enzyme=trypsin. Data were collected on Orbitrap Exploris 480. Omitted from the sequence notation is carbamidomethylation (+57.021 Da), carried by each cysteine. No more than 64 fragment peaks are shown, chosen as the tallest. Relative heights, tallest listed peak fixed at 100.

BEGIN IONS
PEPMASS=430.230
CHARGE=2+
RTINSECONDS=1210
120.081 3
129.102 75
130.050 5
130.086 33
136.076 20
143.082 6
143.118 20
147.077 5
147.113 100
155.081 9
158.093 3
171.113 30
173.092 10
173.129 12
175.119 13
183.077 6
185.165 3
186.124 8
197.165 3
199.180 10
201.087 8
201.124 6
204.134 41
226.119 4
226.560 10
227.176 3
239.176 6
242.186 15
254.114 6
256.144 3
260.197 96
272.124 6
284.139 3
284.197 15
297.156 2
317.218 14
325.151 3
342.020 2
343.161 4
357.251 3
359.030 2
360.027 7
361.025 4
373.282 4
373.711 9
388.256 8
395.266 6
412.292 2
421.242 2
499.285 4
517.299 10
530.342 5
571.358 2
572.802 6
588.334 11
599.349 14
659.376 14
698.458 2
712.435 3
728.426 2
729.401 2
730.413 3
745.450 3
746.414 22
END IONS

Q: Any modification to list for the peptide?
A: No, none.

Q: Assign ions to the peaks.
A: 147.11 y1 | 204.13 y2 | 317.22 y3 | 388.26 y4 | 517.30 y5 | 588.33 y6 | 659.38 y7 | 730.41 y8 | 201.09 b2 | 272.12 b3 | 343.16 b4 | 129.10 y1-18 | 130.09 y1-17 | 186.12 y2-18 | 499.29 y5-18 | 183.08 b2-18 | 254.11 b3-18 | 325.15 b4-18 | 173.09 a2

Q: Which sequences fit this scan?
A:
1. EAAAEALGK, 99%

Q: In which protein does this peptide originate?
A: HEAT repeat-containing protein (Ferpe_1712, H9UE25), residues 453 to 461.

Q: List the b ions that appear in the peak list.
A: b2, b3 and b4.

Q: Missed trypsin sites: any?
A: Count: 0.